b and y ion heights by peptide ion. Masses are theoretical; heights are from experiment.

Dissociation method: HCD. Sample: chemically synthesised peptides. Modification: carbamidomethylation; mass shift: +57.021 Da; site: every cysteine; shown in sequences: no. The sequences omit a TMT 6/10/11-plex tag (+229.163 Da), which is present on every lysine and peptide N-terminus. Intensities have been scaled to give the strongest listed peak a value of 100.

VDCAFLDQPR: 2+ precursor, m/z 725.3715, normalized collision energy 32
	175.119 : 17 <y1>
	272.172 : 17 <y2>
	329.239 : 19 <b1>
	400.230 : 100 <y3>
	444.266 : 41 <b2>
	515.257 : 4 <y4>
	604.296 : 10 <b3>
	628.341 : 4 <y5>
	675.333 : 24 <b4>
	775.410 : 5 <y6>
	822.402 : 33 <b5>
	846.447 : 6 <y7>
	935.486 : 14 <b6>
	1006.477 : 33 <y8>
	1050.513 : 82 <b7>
	1121.504 : 25 <y9>
	1178.571 : 16 <b8>

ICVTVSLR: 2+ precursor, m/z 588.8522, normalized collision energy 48
	175.119 : 100 <y1>
	288.203 : 11 <y2>
	343.254 : 56 <b1>
	375.235 : 7 <y3>
	474.303 : 6 <y4>
	503.285 : 52 <b2>
	575.351 : 11 <y5>
	602.353 : 25 <b3>
	674.420 : 7 <y6>
	703.401 : 22 <b4>
	802.469 : 6 <b5>
	834.450 : 10 <y7>
	889.501 : 4 <b6>
	1002.586 : 4 <b7>

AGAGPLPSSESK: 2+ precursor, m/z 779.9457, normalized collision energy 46
	301.207 : 49 <b1>
	358.229 : 78 <b2>
	376.276 : 26 <y1>
	429.266 : 66 <b3>
	463.308 : 34 <y2>
	486.287 : 100 <b4>
	583.340 : 17 <b5>
	592.350 : 8 <y3>
	679.382 : 11 <y4>
	696.424 : 16 <b6>
	766.414 : 9 <y5>
	863.467 : 31 <y6>
	880.509 : 2 <b8>
	976.551 : 2 <y7>
	1073.604 : 2 <y8>
	1130.625 : 1 <y9>

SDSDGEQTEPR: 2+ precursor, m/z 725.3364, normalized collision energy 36
	175.119 : 11 <y1>
	272.172 : 100 <y2>
	432.229 : 24 <b2>
	630.321 : 14 <y5>
	634.288 : 40 <b4>
	816.385 : 40 <y7>
	820.352 : 18 <b6>
	948.411 : 12 <b7>
	1018.444 : 20 <y9>
	1049.458 : 6 <b8>
	1133.471 : 4 <y10>
	1178.501 : 43 <b9>
	1275.554 : 4 <b10>

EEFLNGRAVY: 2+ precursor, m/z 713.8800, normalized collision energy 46
	182.081 : 9 <y1>
	281.150 : 2 <y2>
	359.213 : 38 <b1>
	470.256 : 1 <y8(2+)>
	488.255 : 100 <b2>
	508.288 : 5 <y4>
	538.290 : 6 <b7(2+)>
	565.309 : 7 <y5>
	635.324 : 88 <b3>
	679.352 : 5 <y6>
	748.408 : 33 <b4>
	792.436 : 5 <y7>
	862.451 : 16 <b5>
	919.472 : 16 <b6>
	939.505 : 9 <y8>
	1068.547 : 5 <y9>